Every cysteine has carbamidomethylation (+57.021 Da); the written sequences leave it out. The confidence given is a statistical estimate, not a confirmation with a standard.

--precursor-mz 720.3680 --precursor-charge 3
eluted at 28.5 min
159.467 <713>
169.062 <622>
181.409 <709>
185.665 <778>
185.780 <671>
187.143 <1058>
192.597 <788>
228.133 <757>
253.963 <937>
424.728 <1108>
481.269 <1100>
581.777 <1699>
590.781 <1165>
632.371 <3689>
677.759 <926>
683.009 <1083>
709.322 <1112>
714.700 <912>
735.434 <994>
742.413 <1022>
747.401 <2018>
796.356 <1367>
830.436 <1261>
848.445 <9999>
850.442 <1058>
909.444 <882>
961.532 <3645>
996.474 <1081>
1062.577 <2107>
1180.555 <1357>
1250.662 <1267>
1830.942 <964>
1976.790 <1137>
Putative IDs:
- INDTHQSLSTTITDERLSK - 99%
Elemental formula: C89H151N27O35 | Theoretical neutral mass: 2158.0866 Da | Precursor mass error: -2.0 ppm | Bond coverage: 10 of 18 | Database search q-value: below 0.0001 | Protein: Signal transduction histidine kinase, LytS (Fjoh_3977, A5FCT5) | Organism: Flavobacterium johnsoniae | Observed mass: 2158.082 Da
Fragment ions:
228.133	b2
424.728	y7++
481.269	y8++
590.781	b11-H2O++
632.371	y5
709.322	b6
714.700	p-NH3+++
747.401	y6
796.356	b7
830.436	y7-H2O
848.445	y7
909.444	b8
961.532	y8
996.474	b9
1062.577	y9
1180.555	b11-H2O
1250.662	y11

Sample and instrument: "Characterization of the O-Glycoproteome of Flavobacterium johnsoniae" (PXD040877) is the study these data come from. Species sampled: Flavobacterium johnsoniae UW101. Conditions of this sample: strain: UW101; extract: SDS-PAGE gel bands, trypsin digest. Proteins were digested with trypsin. The mass spectrometer was Orbitrap Fusion Lumos.